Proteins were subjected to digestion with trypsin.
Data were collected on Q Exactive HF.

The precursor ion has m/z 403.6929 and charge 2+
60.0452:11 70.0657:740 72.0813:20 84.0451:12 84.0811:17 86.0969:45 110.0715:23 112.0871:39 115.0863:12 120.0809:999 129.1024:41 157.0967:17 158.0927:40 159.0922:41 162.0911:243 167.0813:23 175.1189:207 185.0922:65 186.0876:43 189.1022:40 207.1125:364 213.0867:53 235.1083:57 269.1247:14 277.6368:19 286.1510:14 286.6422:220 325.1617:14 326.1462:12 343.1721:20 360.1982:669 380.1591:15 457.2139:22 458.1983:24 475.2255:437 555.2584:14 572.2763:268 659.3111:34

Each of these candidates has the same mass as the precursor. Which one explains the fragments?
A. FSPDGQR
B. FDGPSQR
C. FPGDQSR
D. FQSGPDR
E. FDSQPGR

(A)

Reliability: 0.99
Annotation:
mz,ion
175.1189,y1
360.1982,y3
475.2255,y4
572.2763,y5
286.6422,y5++
659.3111,y6
235.1083,b2
158.0927,y1-NH3
286.1510,y2-NH3
343.1721,y3-NH3
457.2139,y4-H2O
458.1983,y4-NH3
277.6368,y5-H2O++
207.1125,a2
157.0967,internal SP-CO
167.0813,internal SP-H2O
185.0922,internal SP
186.0876,internal GQ
213.0867,internal PD
60.0452,immonium S
70.0657,immonium P
84.0451,immonium Q-NH3
112.0871,immonium R-NH3
120.0809,immonium F